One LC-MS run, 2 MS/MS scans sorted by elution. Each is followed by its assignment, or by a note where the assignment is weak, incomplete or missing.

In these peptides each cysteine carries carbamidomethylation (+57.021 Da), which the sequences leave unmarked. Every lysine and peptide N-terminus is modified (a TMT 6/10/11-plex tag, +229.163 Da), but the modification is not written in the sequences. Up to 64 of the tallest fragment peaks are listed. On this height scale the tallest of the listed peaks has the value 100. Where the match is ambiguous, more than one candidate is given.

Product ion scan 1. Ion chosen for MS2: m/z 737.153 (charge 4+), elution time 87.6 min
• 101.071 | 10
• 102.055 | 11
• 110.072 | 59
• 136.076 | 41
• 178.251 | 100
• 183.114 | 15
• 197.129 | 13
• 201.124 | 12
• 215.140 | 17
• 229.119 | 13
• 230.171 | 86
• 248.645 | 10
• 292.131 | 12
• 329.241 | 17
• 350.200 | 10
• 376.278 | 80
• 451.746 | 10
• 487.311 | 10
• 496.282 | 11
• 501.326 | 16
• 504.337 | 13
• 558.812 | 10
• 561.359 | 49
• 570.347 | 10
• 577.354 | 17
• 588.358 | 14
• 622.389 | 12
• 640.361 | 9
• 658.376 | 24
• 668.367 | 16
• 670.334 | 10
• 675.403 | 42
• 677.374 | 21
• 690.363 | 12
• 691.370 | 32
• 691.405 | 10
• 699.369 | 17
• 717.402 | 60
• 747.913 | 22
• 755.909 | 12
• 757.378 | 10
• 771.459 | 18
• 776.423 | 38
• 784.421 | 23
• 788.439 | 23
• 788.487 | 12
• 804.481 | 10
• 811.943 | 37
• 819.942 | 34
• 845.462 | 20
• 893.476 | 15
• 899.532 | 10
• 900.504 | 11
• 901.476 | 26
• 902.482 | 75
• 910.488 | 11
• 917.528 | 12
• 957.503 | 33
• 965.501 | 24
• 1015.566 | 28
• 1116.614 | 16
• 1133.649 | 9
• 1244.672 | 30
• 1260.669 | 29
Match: VTASEAGGITQH(ox)IGAYQVEINGQK
How sure: 55%
Ion assignments: 376.278: y1, 504.337: y2, 561.359: y3, 675.403: y4, 788.487: y5, 917.528: y6, 329.241: b1, 501.326: b3, 588.358: b4, 717.402: b5, 788.439: b6, 845.462: b7, 902.482: b8, 1015.566: b9, 1116.614: b10, 1244.672: b11, 699.369: b12++, 755.909: b13++, 784.421: b14++, 819.942: b15++, 901.476: b16++, 965.501: b17++, 487.311: y2-NH3, 658.376: y4-NH3, 771.459: y5-NH3, 900.504: y6-NH3, 957.503: y15-NH3++, 570.347: b4-H2O, 690.363: b12-H2O++, 197.129: int(IT-H2O), 201.124: int(VE-CO), 215.140: int(IT), 229.119: int(VE), 292.131: int(YQ), 101.071: imm. Q, 102.055: imm. E, 110.072: imm. H, 136.076: imm. Y, 230.171: tag ion

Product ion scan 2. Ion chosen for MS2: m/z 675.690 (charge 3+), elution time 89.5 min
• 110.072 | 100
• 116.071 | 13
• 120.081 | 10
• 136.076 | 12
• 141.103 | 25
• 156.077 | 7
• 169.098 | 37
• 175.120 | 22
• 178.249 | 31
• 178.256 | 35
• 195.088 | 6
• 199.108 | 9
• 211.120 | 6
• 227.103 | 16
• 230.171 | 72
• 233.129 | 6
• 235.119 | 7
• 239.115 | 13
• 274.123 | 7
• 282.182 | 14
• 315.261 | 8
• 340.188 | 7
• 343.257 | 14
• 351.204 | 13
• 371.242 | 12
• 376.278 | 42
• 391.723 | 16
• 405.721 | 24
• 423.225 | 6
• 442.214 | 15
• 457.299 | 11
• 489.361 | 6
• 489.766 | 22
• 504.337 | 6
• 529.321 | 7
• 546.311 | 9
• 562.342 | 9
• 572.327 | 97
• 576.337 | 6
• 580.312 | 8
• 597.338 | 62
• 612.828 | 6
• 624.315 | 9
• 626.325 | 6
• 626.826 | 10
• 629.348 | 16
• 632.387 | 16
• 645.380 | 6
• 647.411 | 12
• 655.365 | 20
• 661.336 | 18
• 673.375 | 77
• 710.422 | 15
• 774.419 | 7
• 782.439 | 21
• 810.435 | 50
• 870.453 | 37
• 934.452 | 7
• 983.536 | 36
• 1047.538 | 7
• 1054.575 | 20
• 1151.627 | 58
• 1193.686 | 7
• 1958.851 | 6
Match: INDTHPALCIPELM(ox)R
How sure: 95%
Ion assignments: 175.120: y1, 661.336: y5, 774.419: y6, 934.452: y7, 1047.538: y8, 343.257: b1, 457.299: b2, 572.327: b3, 673.375: b4, 810.435: b5, 405.721: b5++, 489.766: b7++, 546.311: b8++, 626.325: b9++, 371.242: y3-CH4SO, 597.338: y5-CH4SO, 710.422: y6-CH4SO, 870.453: y7-CH4SO, 983.536: y8-CH4SO, 1054.575: y9-CH4SO, 1151.627: y10-CH4SO, 655.365: b4-H2O, 315.261: a1, 645.380: a4, 782.439: a5, 282.182: int(PAL), 340.188: int(IPE), 442.214: int(PALC), 110.072: imm. H, 230.171: tag ion

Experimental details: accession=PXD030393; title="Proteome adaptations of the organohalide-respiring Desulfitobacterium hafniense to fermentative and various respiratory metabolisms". Material from Desulfitobacterium hafniense DCB-2 was analysed. Recorded for this sample: strain: DCB-2; material: cells; extract: OFF-Gel peptide fraction; fraction: 05. The proteins underwent trypsin digestion. Spectra from Orbitrap Fusion Lumos, fragmentation method HCD.